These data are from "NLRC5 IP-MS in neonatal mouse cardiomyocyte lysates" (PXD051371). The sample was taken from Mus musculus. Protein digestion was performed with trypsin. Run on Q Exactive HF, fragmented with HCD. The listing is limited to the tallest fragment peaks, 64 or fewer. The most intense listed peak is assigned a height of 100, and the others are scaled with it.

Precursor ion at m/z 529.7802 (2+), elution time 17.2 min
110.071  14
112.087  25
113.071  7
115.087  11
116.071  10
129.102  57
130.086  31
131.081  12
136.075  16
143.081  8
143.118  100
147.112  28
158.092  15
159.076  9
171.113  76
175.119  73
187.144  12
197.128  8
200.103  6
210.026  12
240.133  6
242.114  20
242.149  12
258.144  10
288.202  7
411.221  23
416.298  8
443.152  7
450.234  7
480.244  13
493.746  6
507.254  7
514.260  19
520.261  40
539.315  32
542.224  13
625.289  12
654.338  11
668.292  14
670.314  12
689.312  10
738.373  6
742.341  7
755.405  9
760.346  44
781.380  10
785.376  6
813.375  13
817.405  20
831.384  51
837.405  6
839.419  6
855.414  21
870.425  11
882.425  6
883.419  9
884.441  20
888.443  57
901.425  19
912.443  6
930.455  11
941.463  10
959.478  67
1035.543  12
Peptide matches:
1. VAAYDKLEK plus a sodium ion in place of a proton (+21.982 Da), site not determined - 90%
From protein: Myosin-9 (Myh9, Q8VDD5)
Location: 1405-1413
Peak identities: a2 at 143.118 | b2 at 171.113 | y8 at 959.478 | y7 at 888.443 | y1-H2O at 129.102 | y1-NH3 at 130.086 | y1 at 147.112 | y6 at 817.405 | immonium Y at 136.075 | y8++ at 480.244 | b5 at 542.224 | b3 at 242.149 | b6 at 670.314 | y5 at 654.338 | y7-H2O at 870.425 | y2-H2O at 258.144 | y8-H2O at 941.463 | internal AAYD[+21.9819] at 443.152 | b8 at 912.443